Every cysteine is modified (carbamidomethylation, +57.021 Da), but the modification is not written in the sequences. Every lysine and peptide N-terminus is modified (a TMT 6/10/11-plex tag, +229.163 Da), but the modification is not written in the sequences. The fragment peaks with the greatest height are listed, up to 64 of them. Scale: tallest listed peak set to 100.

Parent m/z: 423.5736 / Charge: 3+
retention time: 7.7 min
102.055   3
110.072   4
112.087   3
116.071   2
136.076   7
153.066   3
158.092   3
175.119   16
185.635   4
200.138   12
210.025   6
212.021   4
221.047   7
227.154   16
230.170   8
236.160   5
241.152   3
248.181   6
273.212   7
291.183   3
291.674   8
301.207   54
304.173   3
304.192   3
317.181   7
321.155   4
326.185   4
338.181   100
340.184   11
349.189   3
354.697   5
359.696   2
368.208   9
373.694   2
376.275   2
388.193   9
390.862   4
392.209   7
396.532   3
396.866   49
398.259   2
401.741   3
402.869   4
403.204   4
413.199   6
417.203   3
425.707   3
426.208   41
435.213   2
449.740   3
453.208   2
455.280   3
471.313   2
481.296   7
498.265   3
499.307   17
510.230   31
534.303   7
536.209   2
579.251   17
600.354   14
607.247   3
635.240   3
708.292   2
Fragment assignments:
y1: 175.119
y4: 534.303
y6++: 373.694
b4++: 368.208
b5++: 449.740
b6++: 498.265
y1-NH3: 158.092
b4-NH3++: 359.696
immonium H: 110.072
immonium R-NH3: 112.087
immonium Y: 136.076
whole tag: 230.170
ID: RHPDYPVR [highly likely]
Modifications: only the fixed ones; Theoretical neutral mass: 1267.6988 Da; Precursor mass error: +0.1 ppm; Bond coverage: 5 of 7; Protein's organism: Oceanidesulfovibrio marinus; Measured neutral mass: 1267.699 Da; Order taken from the database: R1-H2, P3-D4

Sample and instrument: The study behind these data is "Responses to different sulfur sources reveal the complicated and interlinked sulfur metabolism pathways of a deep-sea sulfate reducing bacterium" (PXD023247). Species: Oceanidesulfovibrio marinus. Sample conditions: run type: fraction series; strain: CS1; material: cells. Proteolysis: trypsin. Instrument = Q Exactive Plus; fragmentation = HCD.